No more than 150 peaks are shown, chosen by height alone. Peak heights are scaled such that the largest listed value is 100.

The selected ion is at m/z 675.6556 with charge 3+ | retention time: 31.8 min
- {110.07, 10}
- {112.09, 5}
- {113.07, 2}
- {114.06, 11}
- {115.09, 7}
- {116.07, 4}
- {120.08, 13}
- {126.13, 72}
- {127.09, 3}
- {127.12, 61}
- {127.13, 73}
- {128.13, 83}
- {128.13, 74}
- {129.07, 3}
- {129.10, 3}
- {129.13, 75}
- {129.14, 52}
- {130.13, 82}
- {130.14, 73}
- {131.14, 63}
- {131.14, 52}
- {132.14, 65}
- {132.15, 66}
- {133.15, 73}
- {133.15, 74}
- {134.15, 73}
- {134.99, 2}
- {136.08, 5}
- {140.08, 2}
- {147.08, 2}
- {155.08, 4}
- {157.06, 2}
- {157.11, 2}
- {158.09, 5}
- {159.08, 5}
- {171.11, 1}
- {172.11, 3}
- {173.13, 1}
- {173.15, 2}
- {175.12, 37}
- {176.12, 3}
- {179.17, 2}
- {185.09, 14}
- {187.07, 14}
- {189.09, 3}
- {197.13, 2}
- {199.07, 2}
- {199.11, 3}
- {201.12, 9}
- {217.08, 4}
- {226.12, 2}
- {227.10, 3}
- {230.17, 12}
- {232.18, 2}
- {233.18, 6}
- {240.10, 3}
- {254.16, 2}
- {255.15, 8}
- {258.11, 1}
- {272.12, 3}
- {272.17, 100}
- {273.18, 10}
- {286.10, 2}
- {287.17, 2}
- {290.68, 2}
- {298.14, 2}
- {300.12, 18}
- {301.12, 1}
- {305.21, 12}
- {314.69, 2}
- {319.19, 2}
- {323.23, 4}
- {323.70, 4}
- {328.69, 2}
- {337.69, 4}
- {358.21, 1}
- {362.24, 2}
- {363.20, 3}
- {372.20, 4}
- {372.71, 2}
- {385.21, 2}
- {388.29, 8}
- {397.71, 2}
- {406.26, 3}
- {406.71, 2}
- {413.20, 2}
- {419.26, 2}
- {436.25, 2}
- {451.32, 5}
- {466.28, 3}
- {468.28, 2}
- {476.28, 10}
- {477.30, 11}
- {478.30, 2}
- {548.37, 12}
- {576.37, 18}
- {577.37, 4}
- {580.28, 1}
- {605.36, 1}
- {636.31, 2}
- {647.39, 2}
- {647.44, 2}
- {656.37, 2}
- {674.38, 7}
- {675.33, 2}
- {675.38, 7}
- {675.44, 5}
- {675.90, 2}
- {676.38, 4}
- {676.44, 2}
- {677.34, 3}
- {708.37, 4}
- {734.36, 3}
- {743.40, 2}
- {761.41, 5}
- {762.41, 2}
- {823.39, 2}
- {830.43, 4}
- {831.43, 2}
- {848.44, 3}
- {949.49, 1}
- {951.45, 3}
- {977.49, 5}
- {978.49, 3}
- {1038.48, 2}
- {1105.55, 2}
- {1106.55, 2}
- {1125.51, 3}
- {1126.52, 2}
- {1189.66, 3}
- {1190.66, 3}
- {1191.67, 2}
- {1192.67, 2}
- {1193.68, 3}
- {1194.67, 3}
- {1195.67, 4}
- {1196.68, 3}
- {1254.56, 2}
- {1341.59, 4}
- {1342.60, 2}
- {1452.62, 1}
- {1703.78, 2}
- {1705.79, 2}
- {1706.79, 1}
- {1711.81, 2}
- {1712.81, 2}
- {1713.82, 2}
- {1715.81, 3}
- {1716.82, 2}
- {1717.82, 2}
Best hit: (ac)-AADISESSGADCK(tmtpro)GDPR
Estimated confidence: highly likely
Close rivals: n/a
Formula: C75[13C]7H134N22[15N]2O33S
Theoretical neutral mass: 2023.9441 Da
Mass error: +0.4 ppm
Explained intensity: 77%
Taxon: Homo sapiens
Neutral mass: 2023.945 Da
Stretches of unproven order: S5-D15
Labelled peaks: 175.12 -> y1, 272.17 -> y2, 114.06 -> b1, 185.09 -> b2, 300.12 -> b3, 413.20 -> b4, 157.11 -> y1-H2O, 158.09 -> y1-NH3, 254.16 -> y2-H2O, 255.15 -> y2-NH3, 272.12 -> a3, 385.21 -> a4, 605.36 -> internal-K(tmtpro)GD, 708.37 -> internal-DCK(tmtpro)G, 112.09 -> imm R-NH3, 305.21 -> cleaved tag, 126.13 -> reporter, 127.12 -> reporter, 127.13 -> reporter, 128.13 -> reporter, 128.13 -> reporter, 129.13 -> reporter, 129.14 -> reporter, 130.13 -> reporter, 130.14 -> reporter, 131.14 -> reporter, 131.14 -> reporter, 132.14 -> reporter, 132.15 -> reporter, 133.15 -> reporter, 133.15 -> reporter, 134.15 -> reporter, 176.12 -> y1 iso1, 273.18 -> y2 iso1, 301.12 -> b3 iso1

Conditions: The origin of the sample is Homo sapiens. Recorded for this sample: strain: LNCaP; material: nuclear lysate. The proteins underwent trypsin digestion. The instrument was Orbitrap Exploris 480, and the fragmentation method was HCD.